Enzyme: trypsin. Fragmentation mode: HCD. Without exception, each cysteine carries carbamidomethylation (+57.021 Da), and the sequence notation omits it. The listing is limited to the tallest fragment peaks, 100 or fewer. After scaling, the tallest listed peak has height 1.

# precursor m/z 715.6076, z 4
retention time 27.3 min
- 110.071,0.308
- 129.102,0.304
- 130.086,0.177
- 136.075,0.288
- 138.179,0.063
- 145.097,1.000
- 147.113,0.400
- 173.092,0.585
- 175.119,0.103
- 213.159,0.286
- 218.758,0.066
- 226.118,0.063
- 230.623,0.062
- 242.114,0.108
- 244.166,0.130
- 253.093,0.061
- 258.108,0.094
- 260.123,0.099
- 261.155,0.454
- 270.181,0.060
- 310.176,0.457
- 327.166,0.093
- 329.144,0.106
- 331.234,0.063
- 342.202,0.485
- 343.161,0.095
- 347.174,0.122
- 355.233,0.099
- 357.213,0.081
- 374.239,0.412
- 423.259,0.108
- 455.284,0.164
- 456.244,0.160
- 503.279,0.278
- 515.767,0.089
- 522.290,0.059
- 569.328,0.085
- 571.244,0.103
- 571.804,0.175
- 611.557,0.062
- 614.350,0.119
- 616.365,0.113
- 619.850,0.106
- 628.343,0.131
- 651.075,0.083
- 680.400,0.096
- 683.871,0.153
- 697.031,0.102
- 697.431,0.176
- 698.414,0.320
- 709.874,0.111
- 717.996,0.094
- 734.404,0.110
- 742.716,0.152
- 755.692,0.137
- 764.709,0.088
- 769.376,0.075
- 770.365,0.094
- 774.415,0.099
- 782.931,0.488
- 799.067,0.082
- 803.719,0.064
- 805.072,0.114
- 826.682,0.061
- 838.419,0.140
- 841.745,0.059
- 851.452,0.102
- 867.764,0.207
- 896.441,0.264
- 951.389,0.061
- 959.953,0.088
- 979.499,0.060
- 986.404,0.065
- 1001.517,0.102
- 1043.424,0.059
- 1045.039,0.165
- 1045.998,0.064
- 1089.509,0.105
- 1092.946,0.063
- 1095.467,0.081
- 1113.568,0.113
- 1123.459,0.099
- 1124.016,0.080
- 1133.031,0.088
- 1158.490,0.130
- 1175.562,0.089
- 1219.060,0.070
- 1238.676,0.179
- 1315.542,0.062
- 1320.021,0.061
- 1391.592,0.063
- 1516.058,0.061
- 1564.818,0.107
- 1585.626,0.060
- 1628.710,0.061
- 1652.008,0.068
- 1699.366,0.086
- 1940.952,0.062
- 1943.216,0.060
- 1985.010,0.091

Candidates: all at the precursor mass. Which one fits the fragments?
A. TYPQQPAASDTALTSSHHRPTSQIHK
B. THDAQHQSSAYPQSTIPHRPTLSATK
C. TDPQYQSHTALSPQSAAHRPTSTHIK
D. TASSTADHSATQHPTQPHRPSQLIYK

D fits best. Number of matched b and y ions: 1 for A, 1 for B, 1 for C and 21 for D.

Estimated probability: 99%
Marked peaks: 147.11 = y1; 310.18 = y2; 423.26 = y3; 1238.68 = y10; 619.85 = y10(2+); 683.87 = y11(2+); 734.40 = y12(2+); 1564.82 = y13; 782.93 = y13(2+); 522.29 = y13(3+); 851.45 = y14(2+); 1001.52 = y17(2+); 1045.04 = y18(2+); 697.03 = y18(3+); 1113.57 = y19(2+); 742.72 = y19(3+); 838.42 = y22(3+); 896.44 = y24(3+); 173.09 = b2; 260.12 = b3; 1158.49 = b12; 1219.06 = b23(2+); 129.10 = y1-H2O; 130.09 = y1-NH3; 774.42 = y13-NH3(2+); 1985.01 = y17-NH3; 242.11 = b3-H2O; 329.14 = b4-H2O; 571.24 = b12-NH3(2+); 1046.00 = b20-H2O(2+); 1089.51 = b21-H2O(2+); 145.10 = a2; 226.12 = internal QP; 253.09 = internal DH; 327.17 = internal PTQ; 355.23 = internal QLI; 110.07 = H immonium; 136.08 = Y immonium